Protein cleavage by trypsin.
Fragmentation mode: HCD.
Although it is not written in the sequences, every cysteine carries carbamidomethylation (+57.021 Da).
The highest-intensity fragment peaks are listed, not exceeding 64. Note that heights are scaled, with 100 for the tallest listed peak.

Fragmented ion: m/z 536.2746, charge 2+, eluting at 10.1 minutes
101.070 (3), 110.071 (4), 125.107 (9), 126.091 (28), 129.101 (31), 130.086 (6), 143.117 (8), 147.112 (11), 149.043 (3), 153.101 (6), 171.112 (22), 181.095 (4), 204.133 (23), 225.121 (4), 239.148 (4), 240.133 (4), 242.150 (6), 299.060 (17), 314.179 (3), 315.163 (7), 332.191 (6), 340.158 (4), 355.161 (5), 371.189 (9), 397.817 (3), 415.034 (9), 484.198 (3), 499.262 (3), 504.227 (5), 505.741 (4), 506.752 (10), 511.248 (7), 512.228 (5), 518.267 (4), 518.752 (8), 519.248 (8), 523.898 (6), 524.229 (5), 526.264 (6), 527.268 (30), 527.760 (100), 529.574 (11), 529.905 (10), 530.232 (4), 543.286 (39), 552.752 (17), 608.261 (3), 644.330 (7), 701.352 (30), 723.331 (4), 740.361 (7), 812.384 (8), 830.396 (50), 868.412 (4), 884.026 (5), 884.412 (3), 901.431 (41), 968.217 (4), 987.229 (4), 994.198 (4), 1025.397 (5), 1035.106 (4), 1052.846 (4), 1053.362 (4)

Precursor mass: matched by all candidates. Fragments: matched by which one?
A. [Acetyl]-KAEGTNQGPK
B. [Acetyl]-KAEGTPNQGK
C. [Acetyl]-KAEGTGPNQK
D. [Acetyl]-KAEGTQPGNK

Result: B, [Acetyl]-KAEGTPNQGK. Matched b and y ions: 9 for A, 12 for B, 9 for C and 9 for D.

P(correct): 99%
Ion assignments: parent-NH3++ 527.760; y8+ 830.396; y9+ 901.431; y5+ 543.286; y1-H2O+ 129.101; parent-H2O++ 527.268; y7+ 701.352; y2+ 204.133; b1+ 171.112; y1+ 147.112; b3+ 371.189; a1+ 143.117; y8-H2O+ 812.384; y3-NH3+ 315.163; b5-H2O+ 511.248; y6+ 644.330; y1-NH3+ 130.086; b2+ 242.150; y3+ 332.191; b5-NH3+ 512.228; b7-NH3+ 723.331; b8+ 868.412; b2-NH3+ 225.121; internal-PNQ 340.158; Q immonium 101.070; y3-H2O+ 314.179; y9-NH3+ 884.412